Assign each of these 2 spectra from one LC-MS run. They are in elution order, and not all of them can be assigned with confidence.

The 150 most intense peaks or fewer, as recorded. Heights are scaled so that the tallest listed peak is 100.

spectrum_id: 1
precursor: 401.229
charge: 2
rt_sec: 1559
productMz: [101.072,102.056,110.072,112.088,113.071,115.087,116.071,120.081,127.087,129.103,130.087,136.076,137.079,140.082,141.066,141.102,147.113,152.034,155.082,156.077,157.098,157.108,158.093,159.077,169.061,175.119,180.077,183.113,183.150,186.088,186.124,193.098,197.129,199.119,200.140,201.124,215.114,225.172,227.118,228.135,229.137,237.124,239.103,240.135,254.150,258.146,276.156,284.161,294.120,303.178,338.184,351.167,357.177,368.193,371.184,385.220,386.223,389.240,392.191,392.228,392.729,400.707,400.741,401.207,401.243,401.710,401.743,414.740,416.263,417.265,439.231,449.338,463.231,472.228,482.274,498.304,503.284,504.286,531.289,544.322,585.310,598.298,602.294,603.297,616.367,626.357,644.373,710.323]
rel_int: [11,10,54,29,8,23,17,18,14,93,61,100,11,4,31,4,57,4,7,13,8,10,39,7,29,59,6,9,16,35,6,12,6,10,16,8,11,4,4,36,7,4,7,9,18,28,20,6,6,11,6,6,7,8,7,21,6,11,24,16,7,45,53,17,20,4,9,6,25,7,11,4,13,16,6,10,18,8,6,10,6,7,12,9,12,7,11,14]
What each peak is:
102.056	immonium E
129.103	y1-H2O
130.087	y1-NH3
147.113	y1
158.093	a2
169.061	b2-NH3
186.088	b2
258.146	y2-H2O
276.156	y2
357.177	internal-NIE
389.240	y3
503.284	y4
504.286	y4 isotope
616.367	y5
Matches:
1. ANINIEK	85%

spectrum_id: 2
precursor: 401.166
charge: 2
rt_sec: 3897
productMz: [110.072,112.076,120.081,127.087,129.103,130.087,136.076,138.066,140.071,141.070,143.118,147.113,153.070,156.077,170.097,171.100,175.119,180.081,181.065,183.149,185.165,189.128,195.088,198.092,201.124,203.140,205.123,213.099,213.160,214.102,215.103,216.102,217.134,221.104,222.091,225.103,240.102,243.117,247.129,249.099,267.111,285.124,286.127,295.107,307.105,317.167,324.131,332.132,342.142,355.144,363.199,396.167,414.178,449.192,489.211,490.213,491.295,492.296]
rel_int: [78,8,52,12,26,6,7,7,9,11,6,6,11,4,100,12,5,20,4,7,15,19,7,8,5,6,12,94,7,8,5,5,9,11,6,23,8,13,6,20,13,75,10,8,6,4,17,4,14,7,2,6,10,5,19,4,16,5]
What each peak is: none
Matches: not identified

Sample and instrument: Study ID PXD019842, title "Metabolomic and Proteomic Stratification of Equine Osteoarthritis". Derived from Equus caballus. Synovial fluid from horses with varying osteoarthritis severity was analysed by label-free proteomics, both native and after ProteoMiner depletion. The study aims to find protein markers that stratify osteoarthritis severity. Experimental condition: material: synovial fluid; extract: ProteoMiner depleted. Cleavage enzyme: trypsin. Measured on Q Exactive.